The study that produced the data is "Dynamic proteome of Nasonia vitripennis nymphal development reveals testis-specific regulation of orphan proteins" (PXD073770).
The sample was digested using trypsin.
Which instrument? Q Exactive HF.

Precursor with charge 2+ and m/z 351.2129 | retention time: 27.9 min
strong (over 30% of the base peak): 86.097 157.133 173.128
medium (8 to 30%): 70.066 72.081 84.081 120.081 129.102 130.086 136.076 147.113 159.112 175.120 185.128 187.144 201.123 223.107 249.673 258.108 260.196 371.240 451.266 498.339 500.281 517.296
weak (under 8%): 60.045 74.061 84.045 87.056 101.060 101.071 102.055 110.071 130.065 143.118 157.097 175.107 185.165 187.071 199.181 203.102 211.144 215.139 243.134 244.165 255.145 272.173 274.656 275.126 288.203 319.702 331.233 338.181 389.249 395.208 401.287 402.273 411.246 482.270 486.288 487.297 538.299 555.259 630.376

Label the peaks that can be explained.
84.08: Imm-K-NH3, 86.10: Imm-L/I, 129.10: y1-H2O, 130.09: y1-NH3, 147.11: y1, 157.13: a2, 185.13: b2, 258.11: int. DAA, 260.20: y2, 331.23: y3, 402.27: y4, 517.30: y5, 630.38: y6

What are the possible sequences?
ALDAALK (99%)

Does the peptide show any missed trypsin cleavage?
No site was missed.

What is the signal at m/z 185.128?
That's b2 at m/z 185.128, in other words the first 2 residues (AL), charge 1+.

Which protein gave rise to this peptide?
Alanine--tRNA ligase (A0A7M7QGL2), residues 873 to 879.